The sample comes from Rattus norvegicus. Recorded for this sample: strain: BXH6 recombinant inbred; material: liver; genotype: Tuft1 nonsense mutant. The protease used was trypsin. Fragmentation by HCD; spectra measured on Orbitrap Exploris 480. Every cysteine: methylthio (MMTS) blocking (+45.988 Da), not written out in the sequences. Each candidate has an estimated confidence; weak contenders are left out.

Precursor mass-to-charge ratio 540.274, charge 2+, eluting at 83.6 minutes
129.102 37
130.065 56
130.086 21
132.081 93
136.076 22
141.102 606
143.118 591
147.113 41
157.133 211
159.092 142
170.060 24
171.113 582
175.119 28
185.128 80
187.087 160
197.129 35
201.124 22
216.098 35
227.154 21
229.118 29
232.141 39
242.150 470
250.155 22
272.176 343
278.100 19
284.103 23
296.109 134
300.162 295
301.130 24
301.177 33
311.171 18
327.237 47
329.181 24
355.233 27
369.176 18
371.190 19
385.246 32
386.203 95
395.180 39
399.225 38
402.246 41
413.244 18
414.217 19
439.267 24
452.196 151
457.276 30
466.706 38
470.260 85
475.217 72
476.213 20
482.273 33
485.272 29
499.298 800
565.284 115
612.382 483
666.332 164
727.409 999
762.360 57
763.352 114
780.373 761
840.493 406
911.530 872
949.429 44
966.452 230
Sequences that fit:
1. LWNTLGVCK (almost certain, 99%)
Modifications: only the fixed ones; Chemical formula: C48H78N12O12S2; Monoisotopic mass: 1078.5304 Da; Matched intensity: 26%; Measured neutral mass: 1078.533 Da; Residues the ladder does not order: none
Explained peaks:
mz,ion
129.102,y1-H2O
130.086,y1-NH3
147.113,y1
159.092,immonium W
272.176,a2
278.100,y2-H2O
296.109,y2
311.171,internal NTL-H2O
329.181,internal NTL
386.203,internal NTLG
395.180,y3
414.217,b3
452.196,y4
475.217,y8-NH3++
565.284,y5
666.332,y6
762.360,y7-H2O
763.352,y7-NH3
780.373,y7
949.429,y8-NH3
966.452,y8